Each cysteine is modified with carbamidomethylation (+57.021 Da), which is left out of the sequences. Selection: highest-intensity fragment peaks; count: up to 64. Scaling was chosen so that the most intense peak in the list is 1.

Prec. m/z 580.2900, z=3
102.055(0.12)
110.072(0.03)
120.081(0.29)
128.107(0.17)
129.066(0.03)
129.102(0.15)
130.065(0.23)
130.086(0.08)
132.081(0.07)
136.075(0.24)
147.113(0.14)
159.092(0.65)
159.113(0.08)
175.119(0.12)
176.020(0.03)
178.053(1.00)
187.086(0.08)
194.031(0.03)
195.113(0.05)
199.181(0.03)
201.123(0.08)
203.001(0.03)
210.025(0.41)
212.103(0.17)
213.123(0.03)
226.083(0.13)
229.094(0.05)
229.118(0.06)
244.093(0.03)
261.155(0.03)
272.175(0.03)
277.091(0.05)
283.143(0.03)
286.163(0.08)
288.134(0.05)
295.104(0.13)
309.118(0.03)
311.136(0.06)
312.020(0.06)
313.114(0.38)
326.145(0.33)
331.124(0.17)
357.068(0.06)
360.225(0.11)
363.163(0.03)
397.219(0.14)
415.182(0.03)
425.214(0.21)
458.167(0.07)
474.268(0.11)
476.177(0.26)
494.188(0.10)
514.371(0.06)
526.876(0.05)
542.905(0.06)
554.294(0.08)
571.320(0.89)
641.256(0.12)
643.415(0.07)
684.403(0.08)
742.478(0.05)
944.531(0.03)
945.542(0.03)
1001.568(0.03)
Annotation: y1 (147.113), y3 (360.225), y4 (474.268), y5 (571.320), y5(2+) (286.163), y6 (684.403), b2 (244.093), b3 (331.124), b4 (494.188), b5 (641.256), y1-H2O (129.102), y1-NH3 (130.086), y5-NH3 (554.294), b2-H2O (226.083), b3-H2O (313.114), b4-H2O (476.177), a1 (129.066), internal-VE-CO (201.123), internal-PN (212.103), internal-NN (229.094), internal-VE (229.118), internal-PNN (326.145), internal-PNNV (425.214), immonium E (102.055), immonium F (120.081), immonium Y (136.075), immonium W (159.092)
Best candidate: [Acetyl]-NSSYFVEWIPNNVK (prob. 0.90)
Modified residues: acetylation on the N-terminus
Calculated monoisotopic mass: 1737.8362 Da
Precursor error: +6.9 ppm
Share of listed intensity explained: 59%
Observed mass: 1737.848 Da
Order not shown by the fragments: N1-S2, V6-W8, N12-V13

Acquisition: Sample from Homo sapiens. Recorded for this sample: material: ejaculated spermatozoa. The peptides result from digestion with trypsin. Ion dissociation was performed by HCD.